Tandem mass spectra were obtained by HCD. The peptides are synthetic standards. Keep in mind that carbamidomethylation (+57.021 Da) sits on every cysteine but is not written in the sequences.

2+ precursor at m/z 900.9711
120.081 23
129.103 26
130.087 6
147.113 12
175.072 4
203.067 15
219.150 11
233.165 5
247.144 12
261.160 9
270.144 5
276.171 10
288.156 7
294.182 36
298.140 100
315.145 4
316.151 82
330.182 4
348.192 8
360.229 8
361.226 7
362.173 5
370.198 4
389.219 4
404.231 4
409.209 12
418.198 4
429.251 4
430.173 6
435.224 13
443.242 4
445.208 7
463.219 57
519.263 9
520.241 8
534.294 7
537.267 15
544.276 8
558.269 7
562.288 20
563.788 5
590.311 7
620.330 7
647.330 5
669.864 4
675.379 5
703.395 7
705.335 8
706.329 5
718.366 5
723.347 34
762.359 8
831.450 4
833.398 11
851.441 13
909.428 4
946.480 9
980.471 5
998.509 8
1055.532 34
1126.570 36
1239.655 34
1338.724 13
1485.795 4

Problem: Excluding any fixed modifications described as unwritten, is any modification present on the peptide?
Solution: No, nothing to report.

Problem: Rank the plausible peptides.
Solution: DSLFVLAGFKWQDFK, secure, 99%

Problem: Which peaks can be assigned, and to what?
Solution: 120.081 -> imm(F) | 129.103 -> y1-H2O | 130.087 -> y1-NH3 | 147.113 -> y1 | 175.072 -> a2 | 203.067 -> b2 | 219.150 -> internal FV-CO | 233.165 -> internal LF-CO | 247.144 -> internal FV | 261.160 -> internal LF | 276.171 -> y2-H2O | 288.156 -> a3 | 294.182 -> y2 | 298.140 -> b3-H2O | 315.145 -> internal WQ | 316.151 -> b3 | 330.182 -> internal SLF-H2O | 348.192 -> internal SLF | 360.229 -> internal LFV | 389.219 -> internal LAGF | 404.231 -> internal AGFK | 409.209 -> y3 | 430.173 -> internal WQD | 435.224 -> a4 | 443.242 -> internal KWQ | 445.208 -> b4-H2O | 463.219 -> b4 | 520.241 -> y4-NH3 | 534.294 -> a5 | 537.267 -> y4 | 544.276 -> b5-H2O | 558.269 -> internal KWQD | 562.288 -> b5 | 563.788 -> y9 2+ | 590.311 -> internal FKWQ | 620.330 -> y10 2+ | 669.864 -> y11 2+ | 675.379 -> b6 | 705.335 -> y5-H2O | 723.347 -> y5 | 851.441 -> y6 | 998.509 -> y7 | 1055.532 -> y8 | 1126.570 -> y9 | 1239.655 -> y10 | 1338.724 -> y11 | 1485.795 -> y12

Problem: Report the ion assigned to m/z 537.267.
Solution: The signal at m/z 537.267 corresponds to y4, namely the last 4 residues (QDFK), charge 1+.